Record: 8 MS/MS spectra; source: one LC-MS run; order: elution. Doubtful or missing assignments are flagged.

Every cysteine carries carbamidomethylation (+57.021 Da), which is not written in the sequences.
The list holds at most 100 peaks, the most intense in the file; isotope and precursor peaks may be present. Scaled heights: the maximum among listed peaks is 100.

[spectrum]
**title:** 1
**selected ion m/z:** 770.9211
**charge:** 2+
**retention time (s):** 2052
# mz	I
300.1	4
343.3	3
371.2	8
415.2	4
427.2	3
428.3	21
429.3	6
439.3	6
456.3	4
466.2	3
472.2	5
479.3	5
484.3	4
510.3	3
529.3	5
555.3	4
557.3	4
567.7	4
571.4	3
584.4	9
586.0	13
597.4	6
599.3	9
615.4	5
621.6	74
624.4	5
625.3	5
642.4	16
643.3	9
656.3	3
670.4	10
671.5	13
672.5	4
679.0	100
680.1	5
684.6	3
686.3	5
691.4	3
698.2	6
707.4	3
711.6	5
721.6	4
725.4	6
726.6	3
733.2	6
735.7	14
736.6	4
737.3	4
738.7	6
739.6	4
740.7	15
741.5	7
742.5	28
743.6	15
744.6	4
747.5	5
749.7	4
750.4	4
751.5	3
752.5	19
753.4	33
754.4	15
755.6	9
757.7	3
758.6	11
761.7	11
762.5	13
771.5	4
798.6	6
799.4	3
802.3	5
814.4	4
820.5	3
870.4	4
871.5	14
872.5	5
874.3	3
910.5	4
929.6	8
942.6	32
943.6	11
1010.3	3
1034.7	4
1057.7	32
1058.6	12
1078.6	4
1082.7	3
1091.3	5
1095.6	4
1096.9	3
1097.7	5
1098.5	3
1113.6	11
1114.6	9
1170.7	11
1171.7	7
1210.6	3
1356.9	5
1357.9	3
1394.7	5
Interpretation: ALN(+0.98)AIDAEASRPALK
Chance of being right: 99%
Alternatives: none
PTMs: deamidation on N3; Calculated monoisotopic mass: 1539.8257 Da; Bond coverage: 13 of 14; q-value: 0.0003; Measured neutral mass: 1539.828 Da
Annotation: 300.1 is b3 | 343.3 is a4 | 371.2 is b4 | 428.3 is y4 | 429.3 is y4 isotope | 456.3 is a5 | 466.2 is b5-18 | 484.3 is b5 | 571.4 is a6 | 584.4 is y5 | 586.0 is y11^2 | 599.3 is b6 | 621.6 is y12^2 | 642.4 is a7 | 670.4 is b7 | 671.5 is y6 | 672.5 is y6 isotope | 679.0 is y13^2 | 735.7 is y14^2 | 742.5 is y7 | 743.6 is y7 isotope | 870.4 is b9 | 871.5 is y8 | 872.5 is y8 isotope | 942.6 is y9 | 943.6 is y9 isotope | 1057.7 is y10 | 1058.6 is y10 isotope | 1095.6 is b11-18 | 1113.6 is b11 | 1114.6 is b11 isotope | 1170.7 is y11 | 1171.7 is y11 isotope | 1210.6 is b12 | 1394.7 is b14

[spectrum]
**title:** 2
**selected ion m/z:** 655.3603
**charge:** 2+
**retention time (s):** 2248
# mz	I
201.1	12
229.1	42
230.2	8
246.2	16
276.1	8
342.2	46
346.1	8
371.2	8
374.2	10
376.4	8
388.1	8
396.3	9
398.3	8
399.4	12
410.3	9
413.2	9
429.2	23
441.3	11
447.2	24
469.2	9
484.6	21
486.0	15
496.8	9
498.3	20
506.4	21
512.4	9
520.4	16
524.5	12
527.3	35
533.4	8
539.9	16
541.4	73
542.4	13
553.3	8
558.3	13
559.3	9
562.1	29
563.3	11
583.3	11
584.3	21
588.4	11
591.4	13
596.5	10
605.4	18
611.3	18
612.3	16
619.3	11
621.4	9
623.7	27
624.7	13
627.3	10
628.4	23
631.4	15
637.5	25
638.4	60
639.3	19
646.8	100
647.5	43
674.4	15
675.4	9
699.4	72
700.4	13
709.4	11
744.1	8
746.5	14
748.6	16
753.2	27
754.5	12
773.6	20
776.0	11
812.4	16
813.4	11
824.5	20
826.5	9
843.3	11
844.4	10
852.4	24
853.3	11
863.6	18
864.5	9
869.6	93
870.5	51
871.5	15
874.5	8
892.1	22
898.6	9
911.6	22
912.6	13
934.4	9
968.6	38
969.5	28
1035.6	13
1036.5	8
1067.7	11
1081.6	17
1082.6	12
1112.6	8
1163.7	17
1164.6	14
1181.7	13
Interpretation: VEIVGIHDATQK
Chance of being right: 99%
Alternatives: none
PTMs: none; Calculated monoisotopic mass: 1308.7038 Da; Bond coverage: 9 of 11; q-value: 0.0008; Measured neutral mass: 1308.706 Da
Annotation: 201.1 is a2 | 229.1 is b2 | 342.2 is b3 | 376.4 is y3 | 429.2 is y4-18 | 441.3 is b4 | 447.2 is y4 | 498.3 is b5 | 541.4 is y10^2 | 611.3 is b6 | 646.8 is precursor-18^2 | 699.4 is y6 | 700.4 is y6 isotope | 812.4 is y7 | 813.4 is y7 isotope | 852.4 is y8-17 | 853.3 is y8-17 isotope | 869.6 is y8 | 870.5 is y8 isotope | 934.4 is b9 | 968.6 is y9 | 969.5 is y9 isotope | 1035.6 is b10 | 1036.5 is b10 isotope | 1081.6 is y10 | 1082.6 is y10 isotope | 1163.7 is b11 | 1164.6 is b11 isotope

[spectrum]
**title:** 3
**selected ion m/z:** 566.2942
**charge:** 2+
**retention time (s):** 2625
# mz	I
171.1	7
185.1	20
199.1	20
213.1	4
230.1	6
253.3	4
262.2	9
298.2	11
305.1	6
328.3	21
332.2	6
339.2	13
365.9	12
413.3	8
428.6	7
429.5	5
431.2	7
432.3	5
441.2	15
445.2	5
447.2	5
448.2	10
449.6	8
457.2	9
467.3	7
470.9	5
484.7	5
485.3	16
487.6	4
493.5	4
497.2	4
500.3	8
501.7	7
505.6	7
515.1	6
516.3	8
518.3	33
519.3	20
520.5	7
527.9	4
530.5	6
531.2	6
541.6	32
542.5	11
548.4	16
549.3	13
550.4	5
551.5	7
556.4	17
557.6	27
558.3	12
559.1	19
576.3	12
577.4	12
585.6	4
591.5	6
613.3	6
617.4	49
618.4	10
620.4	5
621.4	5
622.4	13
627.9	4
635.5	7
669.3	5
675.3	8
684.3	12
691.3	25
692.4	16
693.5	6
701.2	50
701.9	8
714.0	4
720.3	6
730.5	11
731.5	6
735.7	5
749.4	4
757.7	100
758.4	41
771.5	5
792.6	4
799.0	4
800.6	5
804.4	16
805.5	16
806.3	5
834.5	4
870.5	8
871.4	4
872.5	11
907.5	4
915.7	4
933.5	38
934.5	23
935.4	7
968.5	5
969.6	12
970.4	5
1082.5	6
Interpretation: VVELN(+0.98)GAWSR
Chance of being right: 99%
Alternatives: none
PTMs: deamidation on N5; Calculated monoisotopic mass: 1130.5720 Da; Bond coverage: 7 of 9; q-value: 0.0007; Measured neutral mass: 1130.574 Da
Annotation: 171.1 is a2 | 199.1 is b2 | 262.2 is y2 | 328.3 is b3 | 413.3 is a4 | 431.2 is y3-17 | 441.2 is b4 | 448.2 is y3 | 556.4 is b5 | 557.6 is precursor-18^2 | 576.3 is y5 | 613.3 is b6 | 684.3 is b7 | 691.3 is y6 | 804.4 is y7 | 870.5 is b8 | 871.4 is b8 isotope | 933.5 is y8 | 934.5 is y8 isotope

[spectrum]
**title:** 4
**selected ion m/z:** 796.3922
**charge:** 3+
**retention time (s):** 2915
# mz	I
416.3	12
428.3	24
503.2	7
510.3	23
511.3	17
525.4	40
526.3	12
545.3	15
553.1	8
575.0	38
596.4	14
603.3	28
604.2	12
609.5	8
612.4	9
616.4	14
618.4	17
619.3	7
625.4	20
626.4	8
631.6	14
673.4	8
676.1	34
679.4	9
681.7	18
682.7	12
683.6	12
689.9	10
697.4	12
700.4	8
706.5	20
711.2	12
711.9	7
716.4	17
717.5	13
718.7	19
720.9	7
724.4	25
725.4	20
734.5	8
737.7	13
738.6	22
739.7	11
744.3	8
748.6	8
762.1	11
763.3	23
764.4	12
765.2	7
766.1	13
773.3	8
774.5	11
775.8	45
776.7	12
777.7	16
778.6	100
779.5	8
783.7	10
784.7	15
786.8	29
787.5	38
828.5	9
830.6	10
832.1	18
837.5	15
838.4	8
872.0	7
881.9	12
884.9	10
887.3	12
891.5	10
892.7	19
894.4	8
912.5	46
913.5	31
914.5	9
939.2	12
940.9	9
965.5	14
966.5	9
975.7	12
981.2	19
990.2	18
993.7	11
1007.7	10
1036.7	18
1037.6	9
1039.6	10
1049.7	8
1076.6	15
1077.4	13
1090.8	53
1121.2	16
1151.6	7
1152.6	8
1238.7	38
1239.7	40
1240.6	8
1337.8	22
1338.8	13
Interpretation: TDRDDLPVHVSDAQLVDAYEK isolated at M+1
Chance of being right: 95%
Alternatives: none
PTMs: none; Calculated monoisotopic mass: 2385.1448 Da; Bond coverage: 14 of 20; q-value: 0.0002; Measured neutral mass: 2386.155 Da (M+1 peak)
Annotation: 510.3 is y4 | 525.4 is b9^2 or y14^3 | 575.0 is b10^2 | 603.3 is b5 | 604.2 is b5 isotope | 618.4 is b11^2 | 625.4 is y5 | 626.4 is y5 isotope | 676.1 is b12^2 | 716.4 is b6 | 724.4 is y6 | 775.8 is b14^2 | 778.6 is y14-18^2 | 787.5 is y14^2 | 832.1 is b15^2 | 837.5 is y7 | 838.4 is y7 isotope | 892.7 is y16^2 | 912.5 is b8 | 913.5 is b8 isotope | 939.2 is b17^2 | 965.5 is y8 | 966.5 is y8 isotope | 1007.7 is y18^2 | 1036.7 is y9 | 1037.6 is y9 isotope | 1049.7 is b9 | 1151.6 is y10 | 1238.7 is y11 | 1337.8 is y12 | 1338.8 is y12 isotope

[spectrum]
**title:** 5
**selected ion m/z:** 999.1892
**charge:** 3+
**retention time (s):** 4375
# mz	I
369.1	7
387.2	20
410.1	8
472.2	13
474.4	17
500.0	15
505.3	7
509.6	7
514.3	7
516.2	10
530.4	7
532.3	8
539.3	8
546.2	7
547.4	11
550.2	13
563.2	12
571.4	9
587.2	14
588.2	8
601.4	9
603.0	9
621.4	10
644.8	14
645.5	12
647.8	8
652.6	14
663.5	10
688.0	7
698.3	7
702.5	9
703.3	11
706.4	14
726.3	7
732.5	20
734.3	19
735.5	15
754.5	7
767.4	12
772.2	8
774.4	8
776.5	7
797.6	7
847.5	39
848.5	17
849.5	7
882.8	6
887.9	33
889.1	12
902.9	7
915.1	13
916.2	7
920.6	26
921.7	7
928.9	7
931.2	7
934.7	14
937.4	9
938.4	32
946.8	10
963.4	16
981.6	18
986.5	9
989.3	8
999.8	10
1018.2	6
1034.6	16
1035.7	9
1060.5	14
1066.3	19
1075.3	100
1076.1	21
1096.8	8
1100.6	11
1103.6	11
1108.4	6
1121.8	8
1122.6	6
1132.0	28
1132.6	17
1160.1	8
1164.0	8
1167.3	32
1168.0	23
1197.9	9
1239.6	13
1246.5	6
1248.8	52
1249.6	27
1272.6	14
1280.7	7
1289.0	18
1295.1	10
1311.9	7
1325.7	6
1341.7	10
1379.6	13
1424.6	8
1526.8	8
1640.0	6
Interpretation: LADEAYALN(+0.98)GTTPAQTYLDVDKILTVAK
Chance of being right: 65%
Alternatives: none
Measured neutral mass: 2994.546 Da
Annotation: 472.2 is a5 | 514.3 is y5-17 | 663.5 is b6 | 706.4 is a7 | 734.3 is b7 | 754.5 is y7-18 | 847.5 is b8 | 848.5 is b8 isotope | 887.9 is y16^2 | 938.4 is y17^2 | 986.5 is y9 | 989.3 is y18^2 | 1075.3 is y20^2 | 1103.6 is b21-18^2 or b11-17 | 1132.0 is y21^2 | 1167.3 is y22^2 | 1248.8 is y23^2 | 1280.7 is b24-18^2

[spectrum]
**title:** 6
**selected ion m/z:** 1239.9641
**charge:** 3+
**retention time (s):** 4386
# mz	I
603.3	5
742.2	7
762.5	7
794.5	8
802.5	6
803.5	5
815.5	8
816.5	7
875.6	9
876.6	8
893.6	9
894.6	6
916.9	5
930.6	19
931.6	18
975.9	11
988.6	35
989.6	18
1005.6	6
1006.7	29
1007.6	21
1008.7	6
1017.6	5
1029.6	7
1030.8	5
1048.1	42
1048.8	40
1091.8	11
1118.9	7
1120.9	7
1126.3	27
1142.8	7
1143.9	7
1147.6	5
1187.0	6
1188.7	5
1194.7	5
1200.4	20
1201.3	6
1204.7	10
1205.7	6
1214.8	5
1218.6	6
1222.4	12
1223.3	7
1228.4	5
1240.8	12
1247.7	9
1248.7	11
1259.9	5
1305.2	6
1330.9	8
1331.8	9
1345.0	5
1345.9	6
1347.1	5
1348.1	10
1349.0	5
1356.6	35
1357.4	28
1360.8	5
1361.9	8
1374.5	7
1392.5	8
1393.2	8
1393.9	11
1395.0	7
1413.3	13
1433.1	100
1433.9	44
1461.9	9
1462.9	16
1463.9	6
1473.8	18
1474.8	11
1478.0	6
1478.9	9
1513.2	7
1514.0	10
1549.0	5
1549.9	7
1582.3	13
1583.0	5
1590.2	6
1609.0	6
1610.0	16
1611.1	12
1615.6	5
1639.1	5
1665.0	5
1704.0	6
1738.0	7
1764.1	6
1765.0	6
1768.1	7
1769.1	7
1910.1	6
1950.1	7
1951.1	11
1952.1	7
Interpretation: VLSAQGHTVIPQNHIGDWGTQ(+0.98)FGMLVQYVVEHR
Chance of being right: 50%
Alternatives: VLSAQGHTVIPQN(+0.98)HIGDWGTQFGMLVQYVVEHR 15%; VLSAQGHTVIPQNHIGDWGTQFGMLVQ(+0.98)YVVEHR 15%; VLSAQGHTVIPQ(+0.98)NHIGDWGTQFGMLVQYVVEHR 5%
Too few site-determining ions to place the modification firmly.
Measured neutral mass: 3716.870 Da
Annotation for the leading candidate: 794.5 is b8 | 802.5 is y6 | 875.6 is b17-18^2 or b9-18 | 893.6 is b9 | 894.6 is b9 isotope | 930.6 is y7 | 975.9 is y16^2 or y25^3 | 988.6 is b10-18 | 989.6 is b10-18 isotope | 1006.7 is b10 | 1007.6 is b10 isotope | 1029.6 is y8 | 1030.8 is y8 isotope | 1142.8 is y9 | 1187.0 is y20^2 | 1194.7 is b22^2 | 1330.9 is y11 | 1356.6 is y23^2 | 1413.3 is y24^2 | 1462.9 is y25^2 | 1478.0 is y12 | 1513.2 is y26^2 | 1610.0 is y28^2 | 1704.0 is b31^2 | 1768.1 is b17 | 1769.1 is b17 isotope | 1951.1 is y16 | 1952.1 is y16 isotope

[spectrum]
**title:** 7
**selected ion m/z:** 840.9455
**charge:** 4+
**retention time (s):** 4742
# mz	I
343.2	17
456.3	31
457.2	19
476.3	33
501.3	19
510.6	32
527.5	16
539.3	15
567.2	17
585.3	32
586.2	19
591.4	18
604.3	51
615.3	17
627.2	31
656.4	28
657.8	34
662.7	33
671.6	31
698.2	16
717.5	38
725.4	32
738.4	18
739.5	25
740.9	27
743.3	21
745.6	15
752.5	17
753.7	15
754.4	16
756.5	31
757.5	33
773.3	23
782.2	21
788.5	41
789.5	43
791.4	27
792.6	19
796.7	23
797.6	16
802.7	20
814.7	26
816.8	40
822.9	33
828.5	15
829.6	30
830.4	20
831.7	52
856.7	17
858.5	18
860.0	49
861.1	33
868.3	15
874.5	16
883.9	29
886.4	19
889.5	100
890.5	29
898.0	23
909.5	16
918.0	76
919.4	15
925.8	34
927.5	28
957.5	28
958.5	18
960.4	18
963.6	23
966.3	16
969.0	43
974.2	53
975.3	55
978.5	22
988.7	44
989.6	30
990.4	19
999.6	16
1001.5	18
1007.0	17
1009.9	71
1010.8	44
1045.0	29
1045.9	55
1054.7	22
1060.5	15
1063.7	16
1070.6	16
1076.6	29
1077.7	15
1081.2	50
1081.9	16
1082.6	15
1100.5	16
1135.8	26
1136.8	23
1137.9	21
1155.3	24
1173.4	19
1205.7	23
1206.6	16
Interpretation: VATALEATDEVVAAAIDSGAQ(+0.98)M(+15.99)LLVHHPLLMR isolated at M+1
Chance of being right: 75%
Alternatives: VATALEATDEVVAAAIDSGAQMLLVHHPLLM(+15.99)R isolated at M+2 10%
Measured neutral mass: 3359.753 Da (M+1 peak)
Annotation for the leading candidate: 343.2 is b4 | 456.3 is b5 | 585.3 is b6 | 656.4 is b7 | 739.5 is b8-18 | 757.5 is b8 | 918.0 is y16^2 | 969.0 is y27^3 | 1001.5 is b10 | 1009.9 is y18^2 | 1045.9 is y19^2 | 1081.2 is y20^2 | 1100.5 is b11

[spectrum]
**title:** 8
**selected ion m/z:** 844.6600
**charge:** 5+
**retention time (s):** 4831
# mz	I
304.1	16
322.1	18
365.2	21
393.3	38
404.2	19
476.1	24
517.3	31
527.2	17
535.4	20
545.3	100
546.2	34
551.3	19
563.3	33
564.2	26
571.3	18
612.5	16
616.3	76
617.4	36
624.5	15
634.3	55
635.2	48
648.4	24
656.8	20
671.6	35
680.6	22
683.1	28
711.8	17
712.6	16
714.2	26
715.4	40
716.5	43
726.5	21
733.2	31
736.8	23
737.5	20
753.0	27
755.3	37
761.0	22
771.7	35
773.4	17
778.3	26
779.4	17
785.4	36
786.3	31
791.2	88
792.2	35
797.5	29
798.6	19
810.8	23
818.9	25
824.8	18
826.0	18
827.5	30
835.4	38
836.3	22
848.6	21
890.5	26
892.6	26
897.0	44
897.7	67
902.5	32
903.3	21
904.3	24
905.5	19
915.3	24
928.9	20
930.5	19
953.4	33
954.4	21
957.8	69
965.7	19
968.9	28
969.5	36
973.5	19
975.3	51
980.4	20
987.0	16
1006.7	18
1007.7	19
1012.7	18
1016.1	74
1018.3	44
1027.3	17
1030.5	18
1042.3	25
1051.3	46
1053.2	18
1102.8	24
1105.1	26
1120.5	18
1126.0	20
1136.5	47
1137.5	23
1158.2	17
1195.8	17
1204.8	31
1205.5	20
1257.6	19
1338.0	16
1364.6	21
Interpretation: GTYAGLAYPAVIEHLVSLGVTAVELLPVHHFVSEPFSVAK isolated at M+1
Chance of being right: 90%
Alternatives: none
PTMs: none; Calculated monoisotopic mass: 4217.2565 Da; Bond coverage: 12 of 39; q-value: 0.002; Measured neutral mass: 4218.264 Da (M+1 peak)
Annotation: 304.1 is b3-18 | 322.1 is b3 | 393.3 is b4 | 404.2 is y4 | 545.3 is b6-18 | 546.2 is b6-18 isotope | 551.3 is y5 | 563.3 is b6 | 616.3 is b7-18 | 617.4 is b7-18 isotope | 624.5 is y11^2 | 634.3 is b7 | 648.4 is y6 | 791.2 is y14^2 | 797.5 is b8 | 798.6 is b8 isotope | 1006.7 is b20^2 | 1018.3 is y18^2

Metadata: The sample is from Cutibacterium granulosum DSM 20700. The protease used was trypsin. MS instrument: Orbitrap Fusion Lumos | fragmentation: CID. Fragments were measured at unit resolution, so match them within 0.5 m/z.